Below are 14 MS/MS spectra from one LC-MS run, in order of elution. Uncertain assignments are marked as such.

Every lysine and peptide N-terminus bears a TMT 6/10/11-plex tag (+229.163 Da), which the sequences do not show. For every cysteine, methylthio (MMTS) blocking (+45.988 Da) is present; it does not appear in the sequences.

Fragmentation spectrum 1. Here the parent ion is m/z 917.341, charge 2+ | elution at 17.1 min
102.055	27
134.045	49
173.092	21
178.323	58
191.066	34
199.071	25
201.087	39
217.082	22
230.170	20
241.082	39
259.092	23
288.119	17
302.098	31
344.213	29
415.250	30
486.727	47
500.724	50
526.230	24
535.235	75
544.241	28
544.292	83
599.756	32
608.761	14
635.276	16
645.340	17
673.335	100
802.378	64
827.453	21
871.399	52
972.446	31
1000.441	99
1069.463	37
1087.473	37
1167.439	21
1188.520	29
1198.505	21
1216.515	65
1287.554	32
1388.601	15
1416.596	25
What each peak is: y(1) +D = 134.045; y(2) +G = 191.066; b(1) +N = 344.213; b(2) +A = 415.250; b(3) +E = 544.292; b(4) +E = 673.335; b(5) +E = 802.378; y(3)-H2O = 302.098; b(6)-H3PO4 = 871.399; b(7)-H3PO4 = 1000.441; b(8)-H3PO4 = 1087.473; b(8)-H2O = 1167.439; b(9)-H3PO4 = 1216.515; b(10)-H3PO4 = 1287.554; b(11)-H3PO4 = 1416.596; a(4) = 645.340; internal AE-CO = 173.092; internal ES-H2O = 199.071; internal AE = 201.087; internal ES = 217.082; internal EE-H2O = 241.082; internal EE = 259.092; internal SEA = 288.119; immonium E = 102.055; tag ion = 230.170
Candidate: NAEEES[Phospho]ESEAEEGD
ID confidence: confident, 99%
Modified residues: phosphorylation on S6
Share of listed intensity explained: 67%

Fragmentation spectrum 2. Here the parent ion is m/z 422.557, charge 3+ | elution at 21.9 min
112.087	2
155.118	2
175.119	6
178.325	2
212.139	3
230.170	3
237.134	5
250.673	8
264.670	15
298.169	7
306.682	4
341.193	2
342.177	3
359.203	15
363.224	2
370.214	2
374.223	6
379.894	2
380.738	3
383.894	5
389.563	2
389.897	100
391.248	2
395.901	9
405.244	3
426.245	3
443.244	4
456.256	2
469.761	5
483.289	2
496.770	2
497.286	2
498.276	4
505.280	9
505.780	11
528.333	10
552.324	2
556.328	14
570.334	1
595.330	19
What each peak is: y(1) +R = 175.119; y(3) +PS = 359.203; y(5)(2+) +PR = 306.682; y(6)(2+) +L = 363.224; b(2) +SG = 374.223; y(3)-H2O = 341.193; y(3)-NH3 = 342.177; y(4)-NH3 = 498.276; y(5)-NH3 = 595.330; y(5)-NH3(2+) = 298.169; y(8)-H3PO4(2+) = 426.245; b(3)-H3PO4 = 443.244; b(4)-H3PO4 = 556.328; b(6)-H3PO4(2+) = 405.244; prec-H3PO4(3+) = 389.897; immonium R-NH3 = 112.087; tag ion = 230.170
Candidate: SGS[Phospho]LPRPSR
ID confidence: confident, 98%
Modified residues: phosphorylation on S3
Share of listed intensity explained: 65%

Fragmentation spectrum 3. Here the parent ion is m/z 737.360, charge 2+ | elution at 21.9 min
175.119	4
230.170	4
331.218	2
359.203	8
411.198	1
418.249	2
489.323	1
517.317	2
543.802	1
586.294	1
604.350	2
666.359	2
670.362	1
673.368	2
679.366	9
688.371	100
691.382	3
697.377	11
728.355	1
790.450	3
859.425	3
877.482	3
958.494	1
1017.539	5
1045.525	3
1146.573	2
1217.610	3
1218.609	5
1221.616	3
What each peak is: y(1) +R = 175.119; y(3) +PS = 359.203; b(1) +T = 331.218; b(2) +S = 418.249; b(3) +V = 517.317; b(4) +S = 604.350; b(5) +S = 691.382; b(6) +V = 790.450; b(7) +S = 877.482; y(6)-H3PO4 = 586.294; y(9)-H3PO4 = 859.425; y(10)-H3PO4 = 958.494; y(11)-H3PO4 = 1045.525; b(5)-H2O = 673.368; b(9)-H3PO4 = 1017.539; a(3) = 489.323; prec-H3PO4(2+) = 688.371; prec-H2O(2+) = 728.355; tag ion = 230.170
Candidate: TSVSSVSAS[Phospho]PSR
ID confidence: confident, 98%
Modified residues: phosphorylation on S9
Share of listed intensity explained: 80%

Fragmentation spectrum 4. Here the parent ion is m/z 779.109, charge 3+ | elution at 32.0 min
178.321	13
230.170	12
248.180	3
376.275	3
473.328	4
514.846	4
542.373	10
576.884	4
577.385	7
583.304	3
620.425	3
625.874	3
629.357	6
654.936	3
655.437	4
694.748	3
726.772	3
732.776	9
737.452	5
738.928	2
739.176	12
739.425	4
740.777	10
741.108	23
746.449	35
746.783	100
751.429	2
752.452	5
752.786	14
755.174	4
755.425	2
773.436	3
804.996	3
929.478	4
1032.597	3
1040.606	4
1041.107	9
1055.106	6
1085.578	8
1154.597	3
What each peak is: y(1) +K = 376.275; y(2) +P = 473.328; y(5)(2+) +PKR = 542.373; y(6)(2+) +S[Phospho] = 625.874; b(4) = 629.357; b(8) = 1085.578; y(6)-H3PO4(2+) = 576.884; y(10)-H3PO4(2+) = 804.996; b(9)-H3PO4 = 1154.597; prec-H3PO4(3+) = 746.449; prec-NH3(3+) = 773.436; tag ion = 230.170
Candidate: RAGDVLEDS[Phospho]PKRPK
ID confidence: fairly confident, 90%
Modified residues: phosphorylation on S9
Share of listed intensity explained: 26%

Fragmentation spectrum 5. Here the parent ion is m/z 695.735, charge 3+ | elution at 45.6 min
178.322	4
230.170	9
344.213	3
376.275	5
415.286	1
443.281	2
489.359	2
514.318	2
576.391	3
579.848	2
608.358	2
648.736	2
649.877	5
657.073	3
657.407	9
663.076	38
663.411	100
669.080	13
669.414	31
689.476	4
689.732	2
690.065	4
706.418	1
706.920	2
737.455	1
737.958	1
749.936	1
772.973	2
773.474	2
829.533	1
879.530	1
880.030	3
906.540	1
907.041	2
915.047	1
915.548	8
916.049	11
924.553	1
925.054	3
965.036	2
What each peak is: y(1) +K = 376.275; y(2) +I = 489.359; y(3) +S = 576.391; y(4) +L = 689.476; b(1) +N = 344.213; b(2) +V = 443.281; b(3) +A = 514.318; b(7)(2+) = 579.848; b(8)(2+) +G = 608.358; y(6)-H3PO4 = 829.533; y(10)-H3PO4(2+) = 737.455; y(11)-H3PO4(2+) = 772.973; b(9)-H3PO4(2+) = 649.877; b(10)-H3PO4(2+) = 706.418; b(11)-H3PO4(2+) = 749.936; a(2) = 415.286; prec-H3PO4(3+) = 663.076; prec-H2O(3+) = 689.732; prec-NH3(3+) = 690.065; tag ion = 230.170; b(10)-H3PO4(2+) M+1 = 706.920; y(10)-H3PO4(2+) M+1 = 737.958; y(11)-H3PO4(2+) M+1 = 773.474
Candidate: NVAGTKEGT[Phospho]LSIK
ID confidence: confident, 98%
Modified residues: phosphorylation on T9
Share of listed intensity explained: 33%

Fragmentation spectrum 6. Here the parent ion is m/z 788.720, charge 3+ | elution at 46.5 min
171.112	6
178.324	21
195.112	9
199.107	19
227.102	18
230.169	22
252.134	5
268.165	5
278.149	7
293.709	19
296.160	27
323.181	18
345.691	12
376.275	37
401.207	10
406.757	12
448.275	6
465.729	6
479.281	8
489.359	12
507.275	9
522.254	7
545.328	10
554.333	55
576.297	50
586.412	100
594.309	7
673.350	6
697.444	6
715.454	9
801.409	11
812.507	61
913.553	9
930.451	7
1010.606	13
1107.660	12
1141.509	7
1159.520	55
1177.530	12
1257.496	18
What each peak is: y(1) +K = 376.275; y(2) +L = 489.359; y(3) +P = 586.412; y(3)(2+) = 293.709; y(4) +E = 715.454; y(5) +P = 812.507; y(5)(2+) = 406.757; y(6) +T = 913.553; y(7) +P = 1010.606; y(8) +P = 1107.660; y(8)(2+) = 554.333; b(3) +GGY = 507.275; b(10) = 1257.496; y(4)-H2O = 697.444; y(6)-H2O(2+) = 448.275; y(8)-H2O(2+) = 545.328; b(4)-H3PO4 = 576.297; b(5)-H3PO4 = 673.350; b(6)-H3PO4 = 801.409; b(7)-H3PO4 = 930.451; b(10)-H3PO4 = 1159.520; a(3) = 479.281; internal PT-CO = 171.112; internal PP = 195.112; internal PT = 199.107; internal PE = 227.102; internal PPT-H2O = 278.149; internal PPT = 296.160; internal PPTPE = 522.254; tag ion = 230.169
Candidate: GGYS[Phospho]PQEGGDPPTPEPLK
ID confidence: confident, 99%
Modified residues: phosphorylation on S4
Share of listed intensity explained: 86%

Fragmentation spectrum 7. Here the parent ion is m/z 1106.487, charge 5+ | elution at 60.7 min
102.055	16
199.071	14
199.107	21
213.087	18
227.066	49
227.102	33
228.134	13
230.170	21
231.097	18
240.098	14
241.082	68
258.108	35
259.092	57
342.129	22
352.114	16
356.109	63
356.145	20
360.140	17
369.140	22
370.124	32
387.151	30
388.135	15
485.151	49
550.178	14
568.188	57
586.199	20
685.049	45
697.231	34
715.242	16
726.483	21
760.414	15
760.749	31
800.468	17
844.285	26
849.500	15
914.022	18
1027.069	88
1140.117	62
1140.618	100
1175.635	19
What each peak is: y(4) = 726.483; y(10)(2+) = 849.500; y(11)(2+) +E = 914.022; immonium E = 102.055; tag ion = 230.170
Candidate: S[Phospho]DEET[Phospho]EQVEEQYEEEEEAQEEEVQEEEEVQEEEKPRPK
ID confidence: doubtful, 30%
Not ruled out: S[Phospho]DEETEQVEEQY[Phospho]EEEEEAQEEEVQEEEEVQEEEKPRPK [doubtful, 15%]; SDEET[Phospho]EQVEEQY[Phospho]EEEEEAQEEEVQEEEEVQEEEKPRPK [doubtful, 15%]
Positional isomers that this scan does not fully resolve.

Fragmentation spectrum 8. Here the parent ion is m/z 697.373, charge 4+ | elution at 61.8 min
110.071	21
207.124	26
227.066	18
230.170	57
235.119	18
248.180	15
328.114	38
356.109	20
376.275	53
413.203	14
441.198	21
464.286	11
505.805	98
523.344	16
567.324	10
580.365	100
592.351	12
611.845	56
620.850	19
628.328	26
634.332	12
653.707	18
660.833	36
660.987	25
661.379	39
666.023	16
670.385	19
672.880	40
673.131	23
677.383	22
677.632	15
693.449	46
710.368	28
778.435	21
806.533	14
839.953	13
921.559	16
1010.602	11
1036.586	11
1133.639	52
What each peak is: y(1) +K = 376.275; y(2) +F = 523.344; y(3) +G = 580.365; y(4) +I = 693.449; y(5) +L = 806.533; y(6) +D = 921.559; y(7) +D = 1036.586; y(8) +P = 1133.639; y(8)(2+) = 567.324; y(13)(2+) = 839.953; b(5)(2+) = 464.286; b(8)(2+) +T[Phospho]PD = 660.833; b(9)(2+) +V = 710.368; b(14)(3+) = 660.987; b(6)-H3PO4 = 1010.602; b(6)-H3PO4(2+) = 505.805; b(8)-H3PO4(2+) = 611.845; b(9)-H3PO4(2+) = 661.379; b(11)-H3PO4(2+) = 778.435; prec-H3PO4(4+) = 672.880; internal PH-CO = 207.124; internal PH = 235.119; internal PDD = 328.114; internal PDDL = 441.198; immonium H = 110.071; tag ion = 230.170; prec-H3PO4(4+) M+1 = 673.131
Candidate: DKGPAT[Phospho]PDVPHPDDLIGFK
ID confidence: confident, 99%
Modified residues: phosphorylation on T6
Share of listed intensity explained: 80%

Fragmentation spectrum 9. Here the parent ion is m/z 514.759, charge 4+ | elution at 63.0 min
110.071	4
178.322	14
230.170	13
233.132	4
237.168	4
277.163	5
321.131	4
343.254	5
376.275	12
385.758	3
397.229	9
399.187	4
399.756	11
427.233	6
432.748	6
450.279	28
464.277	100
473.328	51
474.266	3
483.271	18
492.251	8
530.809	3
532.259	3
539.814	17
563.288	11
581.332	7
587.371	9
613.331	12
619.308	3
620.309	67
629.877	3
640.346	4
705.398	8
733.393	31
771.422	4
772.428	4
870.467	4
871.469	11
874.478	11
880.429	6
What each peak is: y(1) +K = 376.275; y(2) +P = 473.328; y(2)(2+) = 237.168; y(3) +N = 587.371; y(7)(2+) = 532.259; b(1) +L = 343.254; b(2) +C = 492.251; b(3) +A = 563.288; b(4) +G = 620.309; b(5) +I = 733.393; b(6) +M[Oxidation] = 880.429; y(5)-H3PO4(2+) = 397.229; y(6)-H3PO4(2+) = 432.748; y(7)-H3PO4(2+) = 483.271; y(8)-H3PO4(2+) = 539.814; y(9)-H3PO4(2+) = 613.331; a(5) = 705.398; immonium H = 110.071; tag ion = 230.170
Candidate: LCAGIM[Oxidation]ITAS[Phospho]HNPK
ID confidence: confident, 98%
Modified residues: oxidation on M6 and phosphorylation on S10
Share of listed intensity explained: 55%

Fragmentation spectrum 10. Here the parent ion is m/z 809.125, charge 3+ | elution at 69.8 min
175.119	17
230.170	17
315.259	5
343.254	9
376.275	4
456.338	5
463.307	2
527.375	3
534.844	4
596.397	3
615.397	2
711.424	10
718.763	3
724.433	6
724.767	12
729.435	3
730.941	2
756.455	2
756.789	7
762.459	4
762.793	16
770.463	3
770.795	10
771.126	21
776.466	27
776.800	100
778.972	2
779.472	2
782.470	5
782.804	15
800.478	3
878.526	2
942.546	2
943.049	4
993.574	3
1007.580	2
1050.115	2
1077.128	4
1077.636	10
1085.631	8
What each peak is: y(1) +R = 175.119; b(1) +I = 343.254; b(2) +L = 456.338; b(3) +A = 527.375; y(11)-NH3(2+) = 800.478; b(4)-H3PO4 = 596.397; b(5)-H3PO4 = 711.424; b(6)-H3PO4(2+) = 534.844; b(13)-H3PO4(2+) = 942.546; b(15)-H3PO4(2+) = 1077.128; a(1) = 315.259; prec-H3PO4(3+) = 776.466; tag ion = 230.170; b(13)-H3PO4(2+) M+1 = 943.049; b(15)-H3PO4(2+) M+1 = 1077.636
Candidate: ILAS[Phospho]DKPYILAEELRR
ID confidence: fairly confident, 90%
Not ruled out: ILASDKPY[Phospho]ILAEELRR [doubtful, 10%]
Positional isomers that this scan does not fully resolve.
Modified residues: phosphorylation on S4
Share of listed intensity explained: 34%

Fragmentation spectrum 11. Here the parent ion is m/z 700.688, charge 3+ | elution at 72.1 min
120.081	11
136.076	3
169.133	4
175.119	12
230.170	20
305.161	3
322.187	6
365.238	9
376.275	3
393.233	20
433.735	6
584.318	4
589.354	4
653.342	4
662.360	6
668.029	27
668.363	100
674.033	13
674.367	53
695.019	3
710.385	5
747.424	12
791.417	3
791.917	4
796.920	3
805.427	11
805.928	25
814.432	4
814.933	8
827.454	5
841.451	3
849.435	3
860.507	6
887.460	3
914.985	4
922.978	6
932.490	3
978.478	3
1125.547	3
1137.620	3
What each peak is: y(1) +R = 175.119; y(2) +F = 322.187; y(4) +YV = 584.318; b(1) +Y = 393.233; b(3) +PV = 589.354; b(5) +TG = 747.424; b(6) +L = 860.507; y(2)-NH3 = 305.161; y(5)-H3PO4 = 653.342; y(7)-H3PO4(2+) = 433.735; y(14)-H3PO4(2+) = 805.427; b(12)-H3PO4(2+) = 791.417; a(1) = 365.238; prec-H3PO4(3+) = 668.029; prec-NH3(3+) = 695.019; immonium F = 120.081; immonium Y = 136.076; tag ion = 230.170; b(12)-H3PO4(2+) M+1 = 791.917
Candidate: YPVTGLFEGRS[Phospho]YVFR
ID confidence: confident, 99%
Modified residues: phosphorylation on S11
Share of listed intensity explained: 39%

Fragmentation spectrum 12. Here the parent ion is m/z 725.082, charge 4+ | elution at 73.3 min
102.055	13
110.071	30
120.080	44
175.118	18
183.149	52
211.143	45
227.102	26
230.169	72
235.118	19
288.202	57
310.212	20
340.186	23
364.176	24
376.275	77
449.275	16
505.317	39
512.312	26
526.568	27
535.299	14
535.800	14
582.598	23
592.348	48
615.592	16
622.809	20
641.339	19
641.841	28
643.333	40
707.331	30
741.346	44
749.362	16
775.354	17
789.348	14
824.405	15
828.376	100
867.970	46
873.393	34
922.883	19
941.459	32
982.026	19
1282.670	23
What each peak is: y(1) +K = 376.275; y(2) +E = 505.317; y(3) +S = 592.348; y(4) +C = 741.346; y(5) +S = 828.376; y(6) +I = 941.459; b(3)-H3PO4 = 512.312; b(9)-H3PO4(2+) = 622.809; b(12)-H3PO4(2+) = 789.348; b(14)-H3PO4(2+) = 873.393; immonium E = 102.055; immonium H = 110.071; immonium F = 120.080; tag ion = 230.169
Candidate: RGS[Phospho]PAFLHS[Phospho]PSCPAIISCSEK
ID confidence: fairly confident, 95%
Modified residues: phosphorylation on S3 and phosphorylation on S9
Share of listed intensity explained: 47%

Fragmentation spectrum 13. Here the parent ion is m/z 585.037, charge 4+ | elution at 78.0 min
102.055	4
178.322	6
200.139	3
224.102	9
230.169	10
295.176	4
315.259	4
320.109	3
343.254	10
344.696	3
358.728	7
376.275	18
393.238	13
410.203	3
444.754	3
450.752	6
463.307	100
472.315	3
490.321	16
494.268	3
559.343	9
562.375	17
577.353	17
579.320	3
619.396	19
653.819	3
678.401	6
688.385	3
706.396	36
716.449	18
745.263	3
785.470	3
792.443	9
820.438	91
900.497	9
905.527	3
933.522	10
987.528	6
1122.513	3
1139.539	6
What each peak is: y(1) +K = 376.275; y(2) +S = 463.307; y(3) +V = 562.375; y(4) +G = 619.396; y(5) +P = 716.449; y(5)(2+) = 358.728; b(1) +I = 343.254; b(2) +F = 490.321; b(3) +S = 577.353; b(4) +E = 706.396; b(5) +N = 820.438; b(6) +I = 933.522; b(8) +CG = 1139.539; y(6)-H3PO4 = 785.470; y(6)-H3PO4(2+) = 393.238; y(7)-H3PO4 = 900.497; y(7)-H3PO4(2+) = 450.752; y(8)-H3PO4 = 987.528; y(8)-H3PO4(2+) = 494.268; y(10)-H3PO4(2+) = 579.320; y(11)-H3PO4(2+) = 653.819; b(2)-H2O = 472.315; b(3)-H2O = 559.343; b(4)-H2O = 688.385; b(8)-NH3 = 1122.513; a(1) = 315.259; a(4) = 678.401; a(5) = 792.443; a(6) = 905.527; internal ICG = 320.109; immonium E = 102.055; tag ion = 230.169
Candidate: IFSENICGLSDS[Phospho]PGVSK
ID confidence: confident, 99%
Modified residues: phosphorylation on S12
Share of listed intensity explained: 93%

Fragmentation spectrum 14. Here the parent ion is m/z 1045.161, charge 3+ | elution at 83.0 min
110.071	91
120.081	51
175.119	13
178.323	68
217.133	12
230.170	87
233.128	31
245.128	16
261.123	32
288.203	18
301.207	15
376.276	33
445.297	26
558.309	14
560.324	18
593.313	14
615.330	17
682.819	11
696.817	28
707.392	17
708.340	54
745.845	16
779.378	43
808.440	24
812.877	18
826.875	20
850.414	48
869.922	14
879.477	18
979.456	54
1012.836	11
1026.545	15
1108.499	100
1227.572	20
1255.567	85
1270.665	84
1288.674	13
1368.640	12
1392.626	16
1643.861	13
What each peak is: y(1) +K = 376.276; y(9) = 1368.640; b(1) +A = 301.207; b(3) +YE = 593.313; b(4) +D = 708.340; b(5) +A = 779.378; b(6) +A = 850.414; b(7) +E = 979.456; b(8) +E = 1108.499; b(9) +F = 1255.567; b(10) +H = 1392.626; b(10)(2+) = 696.817; b(12)(2+) +PY = 826.875; y(2)-H3PO4 = 445.297; y(3)-H3PO4 = 560.324; y(4)-H3PO4 = 707.392; y(5)-H3PO4 = 808.440; y(6)-H3PO4 = 879.477; y(7)-H3PO4 = 1026.545; y(9)-H3PO4 = 1270.665; y(12)-H3PO4 = 1643.861; a(9) = 1227.572; internal PF-CO = 217.133; internal PY-CO = 233.128; internal PF = 245.128; internal PY = 261.123; immonium H = 110.071; immonium F = 120.081; tag ion = 230.170
Candidate: AYEDAAEEFHPYIPFFATFDS[Phospho]K
ID confidence: confident, 99%
Modified residues: phosphorylation on S21
Share of listed intensity explained: 83%

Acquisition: organism=Mus musculus. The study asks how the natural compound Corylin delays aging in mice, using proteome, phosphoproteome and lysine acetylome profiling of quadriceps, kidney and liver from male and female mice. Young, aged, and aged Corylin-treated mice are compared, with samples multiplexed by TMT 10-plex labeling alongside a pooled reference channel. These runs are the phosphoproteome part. Tissue proteins extracted, trypsin digested, TMT 10-plex labeled and pooled; acetyl-lysine immunoaffinity enrichment, then TiO2 phosphopeptide enrichment of flow-through; 2D nanoLC-MS/MS on Dionex UltiMate 3000 with Orbitrap Fusion Lumos, MS2 quantification. Proteolysis: trypsin. Tandem mass spectra were obtained on Orbitrap Fusion Lumos.